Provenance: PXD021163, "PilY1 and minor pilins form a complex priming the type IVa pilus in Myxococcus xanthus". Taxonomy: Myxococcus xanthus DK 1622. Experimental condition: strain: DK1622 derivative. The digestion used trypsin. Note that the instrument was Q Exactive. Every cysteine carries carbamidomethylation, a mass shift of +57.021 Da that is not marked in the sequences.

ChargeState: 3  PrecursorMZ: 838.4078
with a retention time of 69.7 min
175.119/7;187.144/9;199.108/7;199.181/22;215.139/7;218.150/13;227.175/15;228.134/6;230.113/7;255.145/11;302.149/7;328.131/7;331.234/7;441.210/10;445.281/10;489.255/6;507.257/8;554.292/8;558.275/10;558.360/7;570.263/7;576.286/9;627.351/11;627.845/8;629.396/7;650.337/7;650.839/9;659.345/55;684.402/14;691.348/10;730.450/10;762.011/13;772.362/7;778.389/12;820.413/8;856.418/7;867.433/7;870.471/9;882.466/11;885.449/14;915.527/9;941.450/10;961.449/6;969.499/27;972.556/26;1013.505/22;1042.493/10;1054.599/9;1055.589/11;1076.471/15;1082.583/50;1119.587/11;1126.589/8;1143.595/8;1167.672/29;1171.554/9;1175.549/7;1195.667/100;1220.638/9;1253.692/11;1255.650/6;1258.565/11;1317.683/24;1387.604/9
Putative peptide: FGIDHTTIQIESETYSHLGEVH
Assignment confidence: probable
Other possibilities: nothing close
Mass error: +5.8 ppm
Intensity explained: 21%
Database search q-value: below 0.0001
Taxon: Myxococcus xanthus
Observed mass: 2512.202 Da
Assigned peaks: b9 = 1013.505, b8 = 885.449, y7 = 778.389, y2 = 255.145, y11 = 1258.565, y4 = 441.210, y9 = 1042.493, y8 = 941.450, y6 = 691.348, y10 = 1171.554, y12 = 1387.604, b9^2+ = 507.257, b10 = 1126.589, y5 = 554.292, b7 = 772.362, b5 = 570.263, b8-18 = 867.433, b11 = 1255.650